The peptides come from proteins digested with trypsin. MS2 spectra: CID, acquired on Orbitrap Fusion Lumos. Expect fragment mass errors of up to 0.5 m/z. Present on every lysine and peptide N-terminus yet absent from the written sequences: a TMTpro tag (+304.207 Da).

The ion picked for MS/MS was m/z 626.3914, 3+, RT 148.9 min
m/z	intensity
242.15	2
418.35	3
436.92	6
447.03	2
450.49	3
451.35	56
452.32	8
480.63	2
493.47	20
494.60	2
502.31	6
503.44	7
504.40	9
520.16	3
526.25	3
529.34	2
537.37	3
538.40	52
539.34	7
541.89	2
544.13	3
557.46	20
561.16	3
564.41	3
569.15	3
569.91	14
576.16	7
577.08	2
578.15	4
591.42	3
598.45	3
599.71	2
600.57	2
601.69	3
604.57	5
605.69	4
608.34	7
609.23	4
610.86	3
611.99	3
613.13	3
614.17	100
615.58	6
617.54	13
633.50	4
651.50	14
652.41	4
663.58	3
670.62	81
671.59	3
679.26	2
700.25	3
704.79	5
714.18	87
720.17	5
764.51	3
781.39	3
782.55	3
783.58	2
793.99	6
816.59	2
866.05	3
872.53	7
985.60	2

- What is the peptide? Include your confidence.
  1. IPEDILQLLSK 99%

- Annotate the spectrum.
  y1 (451.35) | y2 (538.40) | y3 (651.50) | y4 (764.51) | y6++ (503.44) | y8++ (617.54) | b1 (418.35) | b5 (872.53) | b6 (985.60) | b6++ (493.47) | b7++ (557.46) | b8++ (614.17) | b9++ (670.62) | b10++ (714.18) | y3-H2O (633.50) | y1 isotope (452.32) | y2 isotope (539.34) | y3 isotope (652.41)

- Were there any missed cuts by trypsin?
  Zero.

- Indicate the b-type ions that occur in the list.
  b1, b5, b6, b7, b8, b9 and b10.

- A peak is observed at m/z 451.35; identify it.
  m/z: 451.35 | Ion: y1 | Description: the last residue (K), charge 1+

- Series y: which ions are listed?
  y1, y2, y3, y4, y6 and y8.